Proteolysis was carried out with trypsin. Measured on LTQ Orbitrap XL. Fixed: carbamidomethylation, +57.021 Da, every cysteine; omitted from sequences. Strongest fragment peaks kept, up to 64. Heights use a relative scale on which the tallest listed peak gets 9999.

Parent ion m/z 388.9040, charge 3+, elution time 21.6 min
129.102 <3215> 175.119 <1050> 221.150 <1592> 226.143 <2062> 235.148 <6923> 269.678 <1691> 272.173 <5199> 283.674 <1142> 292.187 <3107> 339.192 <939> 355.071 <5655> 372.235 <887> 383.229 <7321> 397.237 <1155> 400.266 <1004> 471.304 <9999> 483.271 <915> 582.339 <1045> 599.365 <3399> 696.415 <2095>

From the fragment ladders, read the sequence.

Precursor (3+) at m/z 388.9040: neutral mass 1163.690 Da.

With water plus a proton (19.018) as the starting point, the y ladder from the C-terminus reads:
y1 175.119: +156.101 = R
y2 272.173: +97.054 = P
y3 400.266: +128.093 = K
y4 471.304: +71.038 = A
y5 599.365: +128.061 = Q
y6 696.415: +97.050 = P
End of the y ladder to MH+: 468.28 = an unread stretch

These singly charged ions give only part of the sequence: [468.28]PQAKPR.

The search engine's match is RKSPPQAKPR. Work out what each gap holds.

- RKSP: calculated 468.281, observed 468.28
Calculated mass 1163.689 Da; observed 1163.690 Da.

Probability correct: 99%
Fragment annotation:
m/z 471.304: y4
m/z 235.148: b4 2+
m/z 272.173: y2
m/z 599.365: y5
m/z 696.415: y6
m/z 226.143: b4-H2O 2+
m/z 397.237: y7 2+
m/z 283.674: b5 2+
m/z 175.119: y1
m/z 582.339: y5-NH3
m/z 400.266: y3
m/z 339.192: b6-NH3 2+
m/z 372.235: b3